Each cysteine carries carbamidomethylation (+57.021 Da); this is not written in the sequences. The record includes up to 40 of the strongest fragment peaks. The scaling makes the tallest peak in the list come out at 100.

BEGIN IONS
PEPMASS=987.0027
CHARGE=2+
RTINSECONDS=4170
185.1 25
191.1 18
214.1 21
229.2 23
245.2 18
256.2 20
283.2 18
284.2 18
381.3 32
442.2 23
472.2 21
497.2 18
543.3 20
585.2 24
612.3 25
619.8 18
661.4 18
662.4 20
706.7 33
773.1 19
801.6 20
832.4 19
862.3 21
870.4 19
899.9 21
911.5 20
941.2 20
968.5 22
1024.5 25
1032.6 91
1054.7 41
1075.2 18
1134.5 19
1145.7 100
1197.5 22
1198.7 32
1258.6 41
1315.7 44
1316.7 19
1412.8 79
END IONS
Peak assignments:
  1145.7 y10
  1032.6 y9
  1412.8 y13
  1315.7 y12
  1258.6 y11
  706.7 y13 2+
  185.1 y1
  543.3 y5 or b5-H2O
  1316.7 y12 isotope
  191.1 a2
Top candidate: AFLDNPGILSELCGTLSR(+10)
How sure: 0.90
Monoisotopic mass: 1971.9963 Da
Precursor mass error: -2.8 ppm
Share of listed intensity explained: 42%
Bonds covered: 6 of 17
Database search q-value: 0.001
Precursor neutral mass: 1971.991 Da
Residues the ladder does not order: A1-N5, S10-S17

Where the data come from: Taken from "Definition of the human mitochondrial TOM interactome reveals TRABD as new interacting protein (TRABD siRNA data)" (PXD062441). Taxonomy: Homo sapiens. SILAC-labelled HEK293 Flp-In T-REx cells, siRNA knockdown for 72 h, equal lysate amounts mixed, urea lysis, reduction/alkylation, tryptic in-solution digestion; Vanquish Neo UHPLC coupled to Orbitrap Ascend Tribrid. Experimental condition: strain: HEK293 Flp-In T-REx; material: whole cell lysate; medium: SILAC DMEM high glucose with 10% dialyzed FBS; time: 72 h after siRNA transfection; silac mix: TRABD siRNA versus non-targeting siRNA. The digestion used trypsin. Run on Orbitrap Ascend, fragmented with HCD. Fragments were measured at unit resolution, so match them within 0.5 m/z.